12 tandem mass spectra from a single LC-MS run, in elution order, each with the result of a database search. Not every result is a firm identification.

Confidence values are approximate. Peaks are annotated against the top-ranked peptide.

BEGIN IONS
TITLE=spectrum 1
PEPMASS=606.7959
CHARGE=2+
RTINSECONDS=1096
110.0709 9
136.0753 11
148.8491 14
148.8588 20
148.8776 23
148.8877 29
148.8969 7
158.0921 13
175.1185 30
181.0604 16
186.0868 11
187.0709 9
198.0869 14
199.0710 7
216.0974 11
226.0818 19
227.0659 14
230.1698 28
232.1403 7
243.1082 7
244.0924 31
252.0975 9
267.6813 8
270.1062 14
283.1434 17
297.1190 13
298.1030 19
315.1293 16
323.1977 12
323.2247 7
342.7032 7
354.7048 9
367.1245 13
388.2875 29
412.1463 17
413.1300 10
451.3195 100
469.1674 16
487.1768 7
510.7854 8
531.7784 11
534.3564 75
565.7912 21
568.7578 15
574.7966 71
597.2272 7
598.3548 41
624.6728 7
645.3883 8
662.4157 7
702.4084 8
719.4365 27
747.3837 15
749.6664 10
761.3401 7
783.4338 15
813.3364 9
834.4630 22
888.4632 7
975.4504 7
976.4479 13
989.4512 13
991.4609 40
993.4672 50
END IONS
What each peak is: y1 451.32, y2 598.35, y4 783.43, b2 244.09, b3 315.13, b5 487.18, y2-CH4SO 534.36, y3-CH4SO 662.42, y4-CH4SO 719.44, y5-CH4SO 834.46, b2-H2O 226.08, b2-NH3 227.07, b3-H2O 297.12, b3-NH3 298.10, b4-H2O 412.15, b4-NH3 413.13, b5-H2O 469.17, b6-H2O 597.23, a2 216.10, prec-CH4SO++ 574.80
Rank 1: QDADGQM(+15.99)K(+304.21)
Probability: 99%
Theoretical neutral mass: 1211.5777 Da; Precursor error: -0.4 ppm; Explained intensity: 46%; Bond coverage: 6 of 7

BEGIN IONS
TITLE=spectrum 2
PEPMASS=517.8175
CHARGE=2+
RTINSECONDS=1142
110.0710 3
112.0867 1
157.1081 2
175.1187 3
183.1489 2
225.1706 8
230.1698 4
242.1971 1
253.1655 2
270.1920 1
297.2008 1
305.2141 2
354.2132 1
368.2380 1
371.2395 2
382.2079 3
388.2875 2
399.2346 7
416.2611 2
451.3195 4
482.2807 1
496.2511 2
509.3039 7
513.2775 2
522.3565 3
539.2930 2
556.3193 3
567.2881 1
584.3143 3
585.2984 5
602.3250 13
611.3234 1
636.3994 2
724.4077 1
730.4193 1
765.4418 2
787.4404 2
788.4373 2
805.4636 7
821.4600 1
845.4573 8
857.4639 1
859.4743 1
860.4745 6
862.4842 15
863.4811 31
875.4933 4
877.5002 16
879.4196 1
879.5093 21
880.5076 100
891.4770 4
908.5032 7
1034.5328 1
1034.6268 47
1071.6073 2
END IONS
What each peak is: -
Rank 1: none found

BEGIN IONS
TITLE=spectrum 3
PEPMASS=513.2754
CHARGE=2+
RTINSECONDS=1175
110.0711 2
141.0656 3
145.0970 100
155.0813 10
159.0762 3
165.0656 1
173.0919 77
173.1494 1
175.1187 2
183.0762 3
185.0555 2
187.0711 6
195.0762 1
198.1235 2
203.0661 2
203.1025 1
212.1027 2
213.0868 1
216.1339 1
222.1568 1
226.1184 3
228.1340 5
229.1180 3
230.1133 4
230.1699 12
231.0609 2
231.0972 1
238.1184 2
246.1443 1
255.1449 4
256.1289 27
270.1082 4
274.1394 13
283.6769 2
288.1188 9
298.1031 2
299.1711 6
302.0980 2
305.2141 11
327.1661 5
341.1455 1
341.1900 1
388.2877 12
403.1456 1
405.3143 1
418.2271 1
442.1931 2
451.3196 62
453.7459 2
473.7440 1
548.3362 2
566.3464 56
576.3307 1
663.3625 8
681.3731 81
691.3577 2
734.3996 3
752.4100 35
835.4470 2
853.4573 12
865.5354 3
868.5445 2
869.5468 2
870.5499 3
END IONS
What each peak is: y1 451.32, y2 566.35, y3 681.37, y4 752.41, y5 853.46, b2 173.09, b3 274.14, y2-H2O 548.34, y3-H2O 663.36, y4-H2O 734.40, y5-H2O 835.45, y5-H2O++ 418.23, y6-H2O++ 453.75, b2-H2O 155.08, b3-H2O 256.13, b4-H2O 327.17, b5-H2O 442.19, a2 145.10, a3 246.14, int. AD-CO 159.08, int. AD 187.07, int. DD-CO 203.07, int. DD 231.06, int. TAD-H2O 270.11, int. TAD 288.12, int. ADD 302.10, int. TADD 403.15, tag ion 305.21
Rank 1: TATADDK(+304.21)
Probability: 99%
Theoretical neutral mass: 1024.5361 Da; Precursor error: +0.1 ppm; Explained intensity: 85%; Bond coverage: 5 of 6

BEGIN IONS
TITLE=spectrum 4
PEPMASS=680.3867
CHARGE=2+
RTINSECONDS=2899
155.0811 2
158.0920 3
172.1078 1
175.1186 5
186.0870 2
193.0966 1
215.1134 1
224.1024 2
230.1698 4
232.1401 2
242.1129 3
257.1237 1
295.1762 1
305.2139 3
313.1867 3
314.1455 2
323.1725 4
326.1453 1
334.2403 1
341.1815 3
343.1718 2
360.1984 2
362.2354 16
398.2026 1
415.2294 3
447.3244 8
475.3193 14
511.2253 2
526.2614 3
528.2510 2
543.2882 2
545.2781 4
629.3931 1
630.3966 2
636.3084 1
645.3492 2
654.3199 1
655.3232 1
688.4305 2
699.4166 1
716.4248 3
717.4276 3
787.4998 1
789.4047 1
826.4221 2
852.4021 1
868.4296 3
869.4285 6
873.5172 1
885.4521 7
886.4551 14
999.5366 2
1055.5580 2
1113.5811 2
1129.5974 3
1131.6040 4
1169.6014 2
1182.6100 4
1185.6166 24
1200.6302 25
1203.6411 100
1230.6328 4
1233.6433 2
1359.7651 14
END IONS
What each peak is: y1 175.12, y2 232.14, y3 360.20, y5 545.28, y9 885.45, b1 362.24, b2 475.32, b4 629.39, b5 716.42, y1-NH3 158.09, y2-NH3 215.11, y3-NH3 343.17, y5-NH3 528.25, y9-NH3 868.43, a1 334.24, a2 447.32, a5 688.43, prec 1359.77, int. PGS-H2O 224.10, int. PGS 242.11, int. GQQ 314.15, int. PGSV 341.18, int. PGSVG 398.20, int. PGSVGQ 526.26, tag ion 305.21
Rank 1: (+304.21)-GLPGSVGQQGR
Probability: 99%
Theoretical neutral mass: 1358.7591 Da; Precursor error: -0.2 ppm; Explained intensity: 31%; Bond coverage: 8 of 10

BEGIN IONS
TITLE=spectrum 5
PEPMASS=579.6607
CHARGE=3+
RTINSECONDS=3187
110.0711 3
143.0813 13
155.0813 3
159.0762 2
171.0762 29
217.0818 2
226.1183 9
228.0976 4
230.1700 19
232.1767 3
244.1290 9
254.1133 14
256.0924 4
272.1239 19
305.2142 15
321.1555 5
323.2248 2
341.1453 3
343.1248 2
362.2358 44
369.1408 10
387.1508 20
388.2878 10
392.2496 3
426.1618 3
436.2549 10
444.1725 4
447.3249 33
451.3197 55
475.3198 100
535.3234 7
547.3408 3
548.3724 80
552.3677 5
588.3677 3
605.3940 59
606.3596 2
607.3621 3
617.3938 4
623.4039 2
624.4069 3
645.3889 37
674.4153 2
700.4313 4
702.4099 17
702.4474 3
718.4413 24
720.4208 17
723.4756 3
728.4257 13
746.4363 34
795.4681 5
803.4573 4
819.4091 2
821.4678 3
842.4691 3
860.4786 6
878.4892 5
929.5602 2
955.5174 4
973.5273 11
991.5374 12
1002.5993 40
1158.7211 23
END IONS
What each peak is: y1 451.32, y2 548.37, y3 605.39, y4 720.42, y5 821.47, y6 878.49, y7 991.54, b1 362.24, b2 475.32, b3 588.37, b4 645.39, b5 746.44, y4-H2O 702.41, y5-H2O 803.46, y6-H2O 860.48, y7-H2O 973.53, b5-H2O 728.43, a2 447.32, a4 617.39, a5 718.44, int. P(+15.99)G-CO 143.08, int. GP 155.08, int. GT 159.08, int. P(+15.99)G 171.08, int. TD 217.08, int. P(+15.99)GT-H2O 254.11, int. P(+15.99)GT 272.12, int. P(+15.99)GTD 387.15, int. P(+15.99)GTDG 444.17, tag ion 305.21
Rank 1: (+304.21)-GLP(+15.99)GTP(+15.99)GTDGPK(+304.21)
Probability: 75%
Runners-up: something else (25%)

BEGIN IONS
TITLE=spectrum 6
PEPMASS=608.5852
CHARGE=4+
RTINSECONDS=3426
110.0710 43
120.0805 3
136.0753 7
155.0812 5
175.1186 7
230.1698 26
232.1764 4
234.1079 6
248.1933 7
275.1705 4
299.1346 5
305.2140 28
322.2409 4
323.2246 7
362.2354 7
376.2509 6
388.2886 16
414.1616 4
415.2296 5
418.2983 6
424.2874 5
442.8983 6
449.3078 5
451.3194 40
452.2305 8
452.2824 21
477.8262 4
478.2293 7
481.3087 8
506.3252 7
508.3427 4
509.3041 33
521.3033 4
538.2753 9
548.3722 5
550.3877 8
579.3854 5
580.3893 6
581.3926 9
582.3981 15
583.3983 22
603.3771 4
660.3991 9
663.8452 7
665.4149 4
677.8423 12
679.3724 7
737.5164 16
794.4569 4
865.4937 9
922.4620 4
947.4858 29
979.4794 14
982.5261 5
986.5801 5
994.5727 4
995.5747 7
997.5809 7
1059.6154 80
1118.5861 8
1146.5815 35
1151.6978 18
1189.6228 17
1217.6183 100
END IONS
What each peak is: y1 451.32, y2 550.39, y3 665.41, y4 794.46, y5 865.49, b5 947.49, b7++ 538.28, b8 1146.58, b9 1217.62, b10++ 677.84, b10+++ 452.23, a8 1118.59, a9 1189.62, imm H 110.07, tag ion 305.21
Rank 1: (+304.21)-RNEQN(+0.98)GAAAHVIAEDVK(+304.21)
Probability: 90%
Runners-up: (+304.21)-RN(+0.98)EQNGAAAHVIAEDVK(+304.21) (10%)
Theoretical neutral mass: 2430.3112 Da; Precursor error: +0.2 ppm; Explained intensity: 43%; Bond coverage: 10 of 16

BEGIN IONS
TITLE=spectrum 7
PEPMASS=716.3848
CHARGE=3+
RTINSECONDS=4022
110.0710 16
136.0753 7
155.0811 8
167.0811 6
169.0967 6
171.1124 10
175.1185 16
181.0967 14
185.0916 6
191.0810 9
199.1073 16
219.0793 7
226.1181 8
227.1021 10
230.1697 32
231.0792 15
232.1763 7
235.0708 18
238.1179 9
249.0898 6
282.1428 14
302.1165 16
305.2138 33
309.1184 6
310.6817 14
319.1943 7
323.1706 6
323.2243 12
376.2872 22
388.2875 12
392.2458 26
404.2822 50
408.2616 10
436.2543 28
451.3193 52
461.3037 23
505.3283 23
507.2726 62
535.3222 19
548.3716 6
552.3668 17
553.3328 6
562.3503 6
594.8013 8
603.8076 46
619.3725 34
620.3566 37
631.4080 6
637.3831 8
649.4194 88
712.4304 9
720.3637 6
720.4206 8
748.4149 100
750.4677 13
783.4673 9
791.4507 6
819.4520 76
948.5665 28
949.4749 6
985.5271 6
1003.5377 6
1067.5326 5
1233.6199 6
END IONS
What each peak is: y1 451.32, y2 552.37, y3 649.42, y4 750.47, y6 948.57, b1 392.25, b2 507.27, b3 620.36, b4 748.41, b5 819.45, b7 1067.53, y3-H2O 631.41, b7-CH4SO 1003.54, a4 720.42, int. PT-CO 171.11, int. PT-H2O 181.10, int. PT 199.11, int. AM(+15.99) 219.08, int. M(+15.99)T-H2O 231.08, int. M(+15.99)T 249.09, tag ion 305.21
Rank 1: (+304.21)-SDLQAM(+15.99)TMPTTPTK(+304.21) with an M+1 precursor
Probability: 90%
Runners-up: (+304.21)-SDLQAMTM(+15.99)PTTPTK(+304.21) with an M+1 precursor (5%)
Theoretical neutral mass: 2145.1307 Da; Explained intensity: 52%; Bond coverage: 11 of 13

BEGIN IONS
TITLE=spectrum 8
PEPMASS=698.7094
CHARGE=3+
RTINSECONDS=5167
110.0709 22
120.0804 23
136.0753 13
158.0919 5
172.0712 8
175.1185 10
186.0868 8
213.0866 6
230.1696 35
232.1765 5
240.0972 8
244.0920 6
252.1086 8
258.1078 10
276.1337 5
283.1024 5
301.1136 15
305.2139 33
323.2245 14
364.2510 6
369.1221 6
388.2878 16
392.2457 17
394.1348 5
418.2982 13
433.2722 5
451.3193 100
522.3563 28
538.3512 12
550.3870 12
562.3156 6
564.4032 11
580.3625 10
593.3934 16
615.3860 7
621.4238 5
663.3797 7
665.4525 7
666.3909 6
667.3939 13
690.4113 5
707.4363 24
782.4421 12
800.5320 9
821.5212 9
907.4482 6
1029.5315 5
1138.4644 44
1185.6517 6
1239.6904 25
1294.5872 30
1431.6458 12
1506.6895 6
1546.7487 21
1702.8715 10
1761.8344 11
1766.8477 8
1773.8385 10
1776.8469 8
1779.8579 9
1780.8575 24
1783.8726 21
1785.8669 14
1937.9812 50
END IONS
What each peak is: y1 451.32, y2 550.39, y4 800.53, y7 1185.65, y11 1702.87, b1 392.25, b8 1294.59, b9 1431.65, a1 364.25, imm H 110.07, imm F 120.08, imm Y 136.08, tag ion 305.21
Rank 1: (+304.21)-SPYQEFTDHLVK(+304.21) plus a sodium ion in place of a proton (+21.982 Da), site not determined
Probability: 90%

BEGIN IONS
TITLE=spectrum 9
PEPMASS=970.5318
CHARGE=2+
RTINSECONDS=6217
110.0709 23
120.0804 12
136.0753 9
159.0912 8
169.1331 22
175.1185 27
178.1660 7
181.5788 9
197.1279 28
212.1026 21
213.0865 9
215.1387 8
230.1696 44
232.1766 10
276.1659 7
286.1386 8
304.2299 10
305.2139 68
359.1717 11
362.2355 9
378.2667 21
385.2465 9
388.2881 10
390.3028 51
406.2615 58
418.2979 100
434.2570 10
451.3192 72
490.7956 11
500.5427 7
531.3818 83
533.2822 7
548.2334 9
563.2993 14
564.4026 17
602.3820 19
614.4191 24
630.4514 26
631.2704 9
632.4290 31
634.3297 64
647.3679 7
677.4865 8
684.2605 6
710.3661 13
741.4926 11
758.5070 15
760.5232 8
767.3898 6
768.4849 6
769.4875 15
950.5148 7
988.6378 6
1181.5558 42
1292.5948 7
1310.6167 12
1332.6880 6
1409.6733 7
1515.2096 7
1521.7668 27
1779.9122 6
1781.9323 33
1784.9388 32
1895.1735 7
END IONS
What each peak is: y1 175.12, y2 276.17, y4 533.28, y5 634.33, y10 1181.56, y13 1521.77, b1 418.30, b2 531.38, b3 630.45, b4 758.51, y11-NH3 1292.59, a1 390.30, int. TWA 359.17, int. PTFSD 548.23, imm F 120.08, imm W 159.09, tag ion 305.21
Rank 1: (+304.21)-ILVQPTFSDTWATR with an M+1 precursor
Probability: 99%
Theoretical neutral mass: 1938.0536 Da; Explained intensity: 43%; Bond coverage: 8 of 13

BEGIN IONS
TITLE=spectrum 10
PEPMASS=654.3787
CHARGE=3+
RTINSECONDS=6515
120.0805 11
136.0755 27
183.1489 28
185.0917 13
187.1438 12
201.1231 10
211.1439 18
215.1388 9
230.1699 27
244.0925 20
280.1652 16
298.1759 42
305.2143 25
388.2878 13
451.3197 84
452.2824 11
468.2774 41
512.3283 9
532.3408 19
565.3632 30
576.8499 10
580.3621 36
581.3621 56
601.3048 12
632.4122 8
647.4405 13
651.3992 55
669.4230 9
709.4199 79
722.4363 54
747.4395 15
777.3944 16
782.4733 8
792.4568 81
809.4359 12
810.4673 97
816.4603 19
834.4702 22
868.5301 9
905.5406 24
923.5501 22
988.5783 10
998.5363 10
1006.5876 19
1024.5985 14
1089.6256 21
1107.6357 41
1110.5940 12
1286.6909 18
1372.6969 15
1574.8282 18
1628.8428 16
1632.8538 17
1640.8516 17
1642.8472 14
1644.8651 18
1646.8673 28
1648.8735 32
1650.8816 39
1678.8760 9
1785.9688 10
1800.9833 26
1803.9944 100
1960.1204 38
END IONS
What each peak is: y1 451.32, y3 647.44, y7++ 576.85, b1 452.28, b2 565.36, b4 809.44, imm F 120.08, tag ion 305.21
Rank 1: (+304.21)-FIEDELQIPVK(+304.21) + a sodium ion in place of a proton (+21.982 Da) (site open)
Probability: 40%
Runners-up: something else (60%)

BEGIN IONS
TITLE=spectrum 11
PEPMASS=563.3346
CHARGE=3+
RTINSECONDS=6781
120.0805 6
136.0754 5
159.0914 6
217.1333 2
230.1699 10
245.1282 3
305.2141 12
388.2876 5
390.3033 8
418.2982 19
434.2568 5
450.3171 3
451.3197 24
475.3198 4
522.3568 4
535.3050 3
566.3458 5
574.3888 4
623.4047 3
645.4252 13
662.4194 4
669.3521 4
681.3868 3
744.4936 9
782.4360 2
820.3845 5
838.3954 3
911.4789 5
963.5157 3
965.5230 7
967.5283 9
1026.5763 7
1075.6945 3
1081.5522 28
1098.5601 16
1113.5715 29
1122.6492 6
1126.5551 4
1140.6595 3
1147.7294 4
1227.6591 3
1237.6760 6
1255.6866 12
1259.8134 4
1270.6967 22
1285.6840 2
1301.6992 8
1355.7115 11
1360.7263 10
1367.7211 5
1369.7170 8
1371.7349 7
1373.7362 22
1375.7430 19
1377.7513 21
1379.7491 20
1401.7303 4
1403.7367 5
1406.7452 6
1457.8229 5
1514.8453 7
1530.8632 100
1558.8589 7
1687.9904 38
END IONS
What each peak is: y1 451.32, y2 566.35, y6 1026.58, y8 1270.70, b1 418.30, b3 662.42, b7 1122.65, b8 1237.68, a1 390.30, prec 1687.99, imm F 120.08, tag ion 305.21
Rank 1: (+304.21)-LPFPIIDDK(+304.21) + a sodium ion in place of a proton (+21.982 Da) (site open)
Probability: 90%

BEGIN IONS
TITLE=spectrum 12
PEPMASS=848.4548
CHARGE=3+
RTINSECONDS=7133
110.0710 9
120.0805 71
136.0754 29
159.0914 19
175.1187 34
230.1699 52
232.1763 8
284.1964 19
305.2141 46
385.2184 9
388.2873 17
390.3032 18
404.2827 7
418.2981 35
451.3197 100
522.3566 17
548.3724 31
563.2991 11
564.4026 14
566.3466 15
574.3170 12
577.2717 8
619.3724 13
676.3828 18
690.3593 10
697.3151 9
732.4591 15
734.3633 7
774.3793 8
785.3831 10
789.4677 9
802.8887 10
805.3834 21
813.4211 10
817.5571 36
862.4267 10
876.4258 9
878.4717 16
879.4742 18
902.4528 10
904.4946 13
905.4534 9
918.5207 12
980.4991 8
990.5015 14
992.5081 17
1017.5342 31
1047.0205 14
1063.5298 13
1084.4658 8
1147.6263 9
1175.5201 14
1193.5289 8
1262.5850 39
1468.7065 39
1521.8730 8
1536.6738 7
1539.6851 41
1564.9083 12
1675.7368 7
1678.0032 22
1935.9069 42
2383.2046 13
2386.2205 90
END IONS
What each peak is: -
Rank 1: no reliable match

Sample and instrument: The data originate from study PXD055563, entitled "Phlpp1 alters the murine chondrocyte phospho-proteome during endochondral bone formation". The sample comes from Mus musculus. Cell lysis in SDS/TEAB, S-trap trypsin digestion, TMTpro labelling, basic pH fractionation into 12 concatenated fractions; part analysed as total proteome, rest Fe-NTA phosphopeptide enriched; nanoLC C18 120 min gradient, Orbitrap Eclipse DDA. Experimental condition: material: chondrocytes; extract: total protein (unenriched); fraction: 04. Proteolysis was carried out with trypsin.